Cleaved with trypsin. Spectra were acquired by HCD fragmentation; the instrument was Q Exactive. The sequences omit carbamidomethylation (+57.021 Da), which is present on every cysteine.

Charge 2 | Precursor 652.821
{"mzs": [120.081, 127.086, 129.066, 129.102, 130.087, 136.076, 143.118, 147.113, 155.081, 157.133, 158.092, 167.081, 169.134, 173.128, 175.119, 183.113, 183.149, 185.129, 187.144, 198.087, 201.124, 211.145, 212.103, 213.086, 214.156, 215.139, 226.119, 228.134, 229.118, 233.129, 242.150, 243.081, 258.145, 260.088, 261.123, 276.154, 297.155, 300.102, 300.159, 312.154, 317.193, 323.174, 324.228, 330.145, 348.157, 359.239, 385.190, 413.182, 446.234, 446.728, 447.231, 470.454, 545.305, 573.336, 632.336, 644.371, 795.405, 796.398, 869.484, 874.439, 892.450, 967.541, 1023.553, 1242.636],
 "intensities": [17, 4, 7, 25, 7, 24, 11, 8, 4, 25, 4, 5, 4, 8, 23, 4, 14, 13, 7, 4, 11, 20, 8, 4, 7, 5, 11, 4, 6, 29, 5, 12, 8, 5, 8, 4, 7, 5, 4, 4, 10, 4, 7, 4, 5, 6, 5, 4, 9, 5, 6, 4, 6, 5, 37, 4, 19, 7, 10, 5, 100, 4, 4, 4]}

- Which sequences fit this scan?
  (pyro)-QMGLPYSVEAAR (near certain, 99%)

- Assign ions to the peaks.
  m/z 175.119: y1
m/z 317.193: y3
m/z 446.234: y4
m/z 545.305: y5
m/z 632.336: y6
m/z 795.405: y7
m/z 892.450: y8
m/z 446.728: y8 2+
m/z 243.081: b2
m/z 300.102: b3
m/z 413.182: b4
m/z 158.092: y1-NH3
m/z 874.439: y8-H2O
m/z 385.190: a4
m/z 330.145: PYS-H2O internal
m/z 348.157: PYS internal
m/z 136.076: Y immonium